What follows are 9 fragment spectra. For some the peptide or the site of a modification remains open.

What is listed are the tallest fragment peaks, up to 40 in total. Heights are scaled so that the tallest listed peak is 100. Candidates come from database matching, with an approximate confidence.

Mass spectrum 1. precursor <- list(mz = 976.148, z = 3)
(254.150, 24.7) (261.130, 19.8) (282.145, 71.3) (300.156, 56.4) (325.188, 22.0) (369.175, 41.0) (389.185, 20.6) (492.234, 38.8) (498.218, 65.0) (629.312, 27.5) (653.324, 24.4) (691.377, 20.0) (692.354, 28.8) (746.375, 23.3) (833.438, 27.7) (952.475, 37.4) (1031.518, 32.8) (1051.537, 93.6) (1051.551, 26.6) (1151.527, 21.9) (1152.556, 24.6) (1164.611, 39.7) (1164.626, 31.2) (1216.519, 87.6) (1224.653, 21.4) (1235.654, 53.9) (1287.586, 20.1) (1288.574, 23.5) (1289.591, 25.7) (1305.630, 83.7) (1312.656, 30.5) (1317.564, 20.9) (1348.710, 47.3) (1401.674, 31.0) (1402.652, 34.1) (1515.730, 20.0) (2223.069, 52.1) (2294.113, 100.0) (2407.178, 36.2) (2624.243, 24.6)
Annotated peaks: y10 (1216.519); y11 +T (1317.564); b9 (952.475); b10 +V (1051.537); b11 +L (1164.626); b12 +A (1235.654); y2-NH3 (261.130); y3-H2O (389.185); b3-H2O (254.150)
Suggested sequence: ALSSHLEDVVLALLM(ox)TPSEYDAFEMK as its M+1 isotope
Estimated confidence: low

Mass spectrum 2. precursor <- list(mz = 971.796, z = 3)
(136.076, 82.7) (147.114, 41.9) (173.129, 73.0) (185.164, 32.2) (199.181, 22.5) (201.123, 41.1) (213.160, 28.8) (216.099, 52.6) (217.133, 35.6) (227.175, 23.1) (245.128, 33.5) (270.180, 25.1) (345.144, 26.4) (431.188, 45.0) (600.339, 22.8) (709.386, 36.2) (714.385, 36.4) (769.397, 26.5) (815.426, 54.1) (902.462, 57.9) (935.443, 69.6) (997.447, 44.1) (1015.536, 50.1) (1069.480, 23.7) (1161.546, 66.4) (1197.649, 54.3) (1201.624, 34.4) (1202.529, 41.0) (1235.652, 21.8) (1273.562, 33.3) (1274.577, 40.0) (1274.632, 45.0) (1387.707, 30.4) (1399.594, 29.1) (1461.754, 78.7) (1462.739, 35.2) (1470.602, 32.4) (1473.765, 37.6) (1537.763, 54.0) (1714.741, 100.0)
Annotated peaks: y10 (1235.652); y16²⁺ (935.443); b4 (431.188)
Suggested sequence: STQNLPAQTTSAC(cam)STQWHTVSVVHDR as its M+2 isotope
Estimated confidence: low

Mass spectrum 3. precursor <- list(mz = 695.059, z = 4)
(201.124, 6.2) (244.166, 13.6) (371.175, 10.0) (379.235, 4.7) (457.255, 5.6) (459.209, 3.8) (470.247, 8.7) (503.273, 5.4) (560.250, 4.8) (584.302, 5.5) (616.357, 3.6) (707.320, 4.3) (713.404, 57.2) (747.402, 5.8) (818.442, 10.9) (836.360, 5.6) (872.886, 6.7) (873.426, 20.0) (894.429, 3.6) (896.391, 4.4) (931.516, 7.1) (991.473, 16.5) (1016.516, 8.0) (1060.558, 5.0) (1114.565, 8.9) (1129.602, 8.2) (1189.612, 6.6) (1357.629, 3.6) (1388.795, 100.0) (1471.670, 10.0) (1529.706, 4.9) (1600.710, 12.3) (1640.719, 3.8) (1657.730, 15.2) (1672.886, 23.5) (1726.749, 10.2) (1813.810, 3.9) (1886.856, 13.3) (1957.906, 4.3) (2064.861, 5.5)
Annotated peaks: y2 +PK (244.166); y4 +C(cam)V (503.273); y5 +L (616.357); y6 +P (713.404); y7 +C(cam) (873.426); b5 (560.250); b6 +F (707.320); b7 +E (836.360); b12 (1357.629); b13 +N (1471.670); b14 +E (1600.710); b15 +G (1657.730); b16²⁺ +S (872.886); b15-NH3 (1640.719); b16-H2O (1726.749); internal C(cam)PL (371.175); internal PLC(cam)V (470.247)
Suggested sequence: KC(cam)DVGFELAEHANEGSC(cam)C(cam)PLC(cam)VPK
Estimated confidence: medium

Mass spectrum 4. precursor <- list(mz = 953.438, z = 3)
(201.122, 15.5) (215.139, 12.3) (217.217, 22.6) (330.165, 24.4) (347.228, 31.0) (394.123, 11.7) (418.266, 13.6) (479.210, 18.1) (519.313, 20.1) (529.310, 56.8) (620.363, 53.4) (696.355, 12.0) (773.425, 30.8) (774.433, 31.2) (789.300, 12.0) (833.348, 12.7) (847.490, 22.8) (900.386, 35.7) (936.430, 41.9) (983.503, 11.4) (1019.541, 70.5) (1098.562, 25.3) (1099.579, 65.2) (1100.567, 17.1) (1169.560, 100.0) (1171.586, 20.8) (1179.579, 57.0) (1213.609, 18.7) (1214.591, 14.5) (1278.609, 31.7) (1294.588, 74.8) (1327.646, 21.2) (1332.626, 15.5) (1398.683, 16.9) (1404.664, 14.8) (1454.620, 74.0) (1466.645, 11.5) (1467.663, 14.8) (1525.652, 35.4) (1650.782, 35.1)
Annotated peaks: y3 +SIK (347.228); y4 +A (418.266); y5 +T (519.313); y6 +T (620.363); y8 +NI (847.490); y10 +GD (1019.541); y11 +C(cam) (1179.579); y12 +D (1294.588); y13 +C(cam) (1454.620); y14 +A (1525.652); b2 +IT (215.139); b3 +D (330.165); b9 (983.503); b11 +GE (1169.560); b12 +Y (1332.626); y4-NH3²⁺ (201.122); y16-H2O²⁺ (900.386)
Suggested sequence: ITDLKPEDAGEYAC(cam)DC(cam)GDNITTASIK as its M+1 isotope
Estimated confidence: high
Formula: C118H189N31O47S2
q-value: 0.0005
Taxon: Danio rerio

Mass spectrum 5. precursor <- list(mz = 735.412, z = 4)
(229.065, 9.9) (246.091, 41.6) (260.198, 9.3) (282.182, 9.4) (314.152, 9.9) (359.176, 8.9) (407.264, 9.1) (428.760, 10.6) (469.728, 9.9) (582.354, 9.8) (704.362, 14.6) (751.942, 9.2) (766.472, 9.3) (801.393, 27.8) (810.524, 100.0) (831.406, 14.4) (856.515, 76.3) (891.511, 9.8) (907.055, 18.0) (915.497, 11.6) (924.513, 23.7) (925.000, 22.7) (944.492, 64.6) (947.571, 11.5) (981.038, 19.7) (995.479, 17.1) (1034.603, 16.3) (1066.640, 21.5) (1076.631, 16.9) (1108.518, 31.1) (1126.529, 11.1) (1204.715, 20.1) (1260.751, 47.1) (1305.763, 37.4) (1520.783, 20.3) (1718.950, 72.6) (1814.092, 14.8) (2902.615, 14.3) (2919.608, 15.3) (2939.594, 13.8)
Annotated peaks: no assignments
Suggested sequence: no confident match

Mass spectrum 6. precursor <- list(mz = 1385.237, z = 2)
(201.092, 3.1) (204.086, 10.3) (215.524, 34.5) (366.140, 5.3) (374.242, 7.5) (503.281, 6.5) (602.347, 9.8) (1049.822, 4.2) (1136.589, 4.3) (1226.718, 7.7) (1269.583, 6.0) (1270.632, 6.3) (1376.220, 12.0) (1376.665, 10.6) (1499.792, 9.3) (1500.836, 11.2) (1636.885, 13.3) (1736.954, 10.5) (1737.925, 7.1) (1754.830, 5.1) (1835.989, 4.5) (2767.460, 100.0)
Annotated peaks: y3 +NLK (374.242); y4 +E (503.281); y5 +V (602.347); y11 (1226.718); y14 +GTD (1499.792); y15 +H (1636.885); b13 (1269.583); b18 (1754.830); precursor-NH3²⁺ (1376.220)
Suggested sequence: NVSTSTDAASVVHGTDLVVEAIVENLK as its M+1 isotope
Estimated confidence: fairly high
Formula: C118H198N32O44
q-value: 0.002
Taxon: Danio rerio

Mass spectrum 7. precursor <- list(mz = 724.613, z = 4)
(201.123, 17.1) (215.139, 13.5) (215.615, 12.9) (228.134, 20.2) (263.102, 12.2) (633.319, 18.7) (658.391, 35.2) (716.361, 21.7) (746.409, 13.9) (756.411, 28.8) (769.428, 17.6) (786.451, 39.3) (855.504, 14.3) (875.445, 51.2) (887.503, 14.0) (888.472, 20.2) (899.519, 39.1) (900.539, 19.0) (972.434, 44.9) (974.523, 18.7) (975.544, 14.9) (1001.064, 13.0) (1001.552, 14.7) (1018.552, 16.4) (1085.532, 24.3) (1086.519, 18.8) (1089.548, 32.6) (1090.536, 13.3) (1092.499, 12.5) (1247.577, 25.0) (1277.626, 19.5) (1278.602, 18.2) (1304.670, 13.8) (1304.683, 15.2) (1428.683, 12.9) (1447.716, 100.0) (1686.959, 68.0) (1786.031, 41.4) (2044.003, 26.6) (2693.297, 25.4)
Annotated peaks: y8 (975.544); y11 +AEE (1304.670); y23-H2O (2693.297)
Suggested sequence: ALQEAHQQTLDDLQAEEDK(cam)VNTLTK
Estimated confidence: very low
Other candidates: ALQEAHQQTLDDLQAEED(cam)KVNTLTK (very low)
The doubt is over which residue is modified.

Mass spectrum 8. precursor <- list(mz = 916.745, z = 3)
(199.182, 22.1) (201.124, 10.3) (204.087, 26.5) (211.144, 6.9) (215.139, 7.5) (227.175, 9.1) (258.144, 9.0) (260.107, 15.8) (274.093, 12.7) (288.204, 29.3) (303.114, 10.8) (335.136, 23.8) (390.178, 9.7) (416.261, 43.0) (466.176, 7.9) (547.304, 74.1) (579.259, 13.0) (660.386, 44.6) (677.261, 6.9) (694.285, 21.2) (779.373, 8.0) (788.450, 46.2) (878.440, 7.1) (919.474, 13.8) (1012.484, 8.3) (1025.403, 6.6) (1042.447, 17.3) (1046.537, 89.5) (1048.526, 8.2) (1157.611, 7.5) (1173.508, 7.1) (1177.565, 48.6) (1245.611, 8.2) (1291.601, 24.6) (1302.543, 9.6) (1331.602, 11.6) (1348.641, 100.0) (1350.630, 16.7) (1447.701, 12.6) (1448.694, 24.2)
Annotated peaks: y2 +LR (288.204); y3 +Q (416.261); y4 +M (547.304); y5 +L (660.386); y6 +Q (788.450); y8 +EE (1046.537); y9 +M (1177.565); y10 +N (1291.601); y11 +G (1348.641); y12 +V (1447.701); b3 +YGN (335.136); b4 +M (466.176); b5 +L (579.259); b6 +N(deam) (694.285); b9 +GYQ (1042.447); y11-NH3 (1331.602); y13-H2O²⁺ (779.373); b6-NH3 (677.261); b9-NH3 (1025.403); internal QM (260.107); internal GNM (303.114)
Suggested sequence: YGNMLN(deam)GYQMQVGNMEEQLMQLR
Estimated confidence: high
Formula: C115H182N32O38S4
Taxon: Danio rerio

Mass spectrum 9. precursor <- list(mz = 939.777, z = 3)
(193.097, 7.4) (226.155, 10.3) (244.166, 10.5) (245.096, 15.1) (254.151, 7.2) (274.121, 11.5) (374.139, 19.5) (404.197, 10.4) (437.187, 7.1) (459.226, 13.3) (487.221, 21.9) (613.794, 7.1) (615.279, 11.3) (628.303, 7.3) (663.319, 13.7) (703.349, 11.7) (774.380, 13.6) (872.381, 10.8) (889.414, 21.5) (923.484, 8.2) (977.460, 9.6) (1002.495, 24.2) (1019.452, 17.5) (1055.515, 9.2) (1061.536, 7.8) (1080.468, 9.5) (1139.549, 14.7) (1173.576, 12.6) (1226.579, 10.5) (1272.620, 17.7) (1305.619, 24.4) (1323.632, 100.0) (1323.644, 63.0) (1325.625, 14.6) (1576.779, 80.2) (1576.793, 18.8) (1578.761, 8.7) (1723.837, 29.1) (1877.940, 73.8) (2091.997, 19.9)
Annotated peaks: y2 +PK (244.166); y3 +C(cam) (404.197); y6 +AVE (703.349); y7 +A (774.380); y8 +D (889.414); y9 +L (1002.495); y10 +H (1139.549); y11 +S (1226.579); y11²⁺ (613.794); y12 +P (1323.632); y15 +PGV (1576.779); y16 +F (1723.837); y2-H2O (226.155); y5-NH3 (615.279); y8-NH3 (872.381); y12-H2O (1305.619); y19-NH3 (2091.997); a2 (193.097); internal PM(ox) (245.096); internal PGV (254.151); internal PM(ox)E (374.139); internal PM(ox)EI (487.221)
Suggested sequence: GYPM(ox)EIQQEFPGVPSHLDAAVEC(cam)PK as its M+2 isotope
Estimated confidence: medium
Other candidates: GYP(ox)MEIQQEFPGVPSHLDAAVEC(cam)PK as its M+2 isotope (very low)
The doubt is over which residue is modified.
Taxon: Danio rerio

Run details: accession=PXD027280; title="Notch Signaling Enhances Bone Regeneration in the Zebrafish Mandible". The analysed material came from Danio rerio. The digesting enzyme was trypsin. Note that the instrument was Q Exactive HF. These are deconvoluted peaks, so an ion of higher charge, the precursor included, can appear at its 1+ m/z.